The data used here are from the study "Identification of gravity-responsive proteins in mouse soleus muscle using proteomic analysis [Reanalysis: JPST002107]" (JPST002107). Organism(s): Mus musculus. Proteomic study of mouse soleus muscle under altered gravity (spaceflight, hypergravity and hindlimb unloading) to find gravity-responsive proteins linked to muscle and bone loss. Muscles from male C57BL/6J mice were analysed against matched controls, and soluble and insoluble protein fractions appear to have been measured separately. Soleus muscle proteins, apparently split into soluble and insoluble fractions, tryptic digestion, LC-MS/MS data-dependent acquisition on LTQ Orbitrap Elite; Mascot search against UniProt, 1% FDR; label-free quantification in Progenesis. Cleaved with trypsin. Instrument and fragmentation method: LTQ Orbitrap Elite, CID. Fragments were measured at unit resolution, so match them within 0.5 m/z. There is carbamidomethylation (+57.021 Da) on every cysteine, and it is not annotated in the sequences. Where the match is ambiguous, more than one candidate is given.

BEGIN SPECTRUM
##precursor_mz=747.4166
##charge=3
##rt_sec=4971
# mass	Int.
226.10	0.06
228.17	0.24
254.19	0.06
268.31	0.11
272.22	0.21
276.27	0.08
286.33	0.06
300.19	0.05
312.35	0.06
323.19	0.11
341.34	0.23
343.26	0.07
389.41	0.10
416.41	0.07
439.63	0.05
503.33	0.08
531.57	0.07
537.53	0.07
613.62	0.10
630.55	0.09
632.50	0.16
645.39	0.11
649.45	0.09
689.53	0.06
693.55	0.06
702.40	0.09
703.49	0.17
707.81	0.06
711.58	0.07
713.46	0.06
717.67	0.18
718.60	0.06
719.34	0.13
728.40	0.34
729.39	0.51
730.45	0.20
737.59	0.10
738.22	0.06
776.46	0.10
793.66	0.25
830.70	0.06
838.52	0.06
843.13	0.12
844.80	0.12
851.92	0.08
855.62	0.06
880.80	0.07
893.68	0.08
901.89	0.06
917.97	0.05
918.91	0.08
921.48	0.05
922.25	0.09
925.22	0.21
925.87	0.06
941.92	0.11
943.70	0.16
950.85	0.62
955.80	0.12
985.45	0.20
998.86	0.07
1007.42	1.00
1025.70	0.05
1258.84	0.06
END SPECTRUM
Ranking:
1. NILGGTVFREPIICK[Carbamyl]NIPR: 80%
Fragment matches:
| m/z | ion |
|---|---|
| 228.17 | b(2) |
| 254.19 | y(2)-H2O |
| 272.22 | y(2) |
| 323.19 | b(3)-H2O |
| 341.34 | b(3) |
| 649.45 | b(12)++ |
| 793.66 | y(12)++ |
| 843.13 | y(13)++ |
| 893.68 | y(14)++ |
| 922.25 | y(15)++ |
| 943.70 | y(7) |
| 950.85 | y(16)++ |
| 985.45 | b(17)++ |
| 1007.42 | y(17)++ |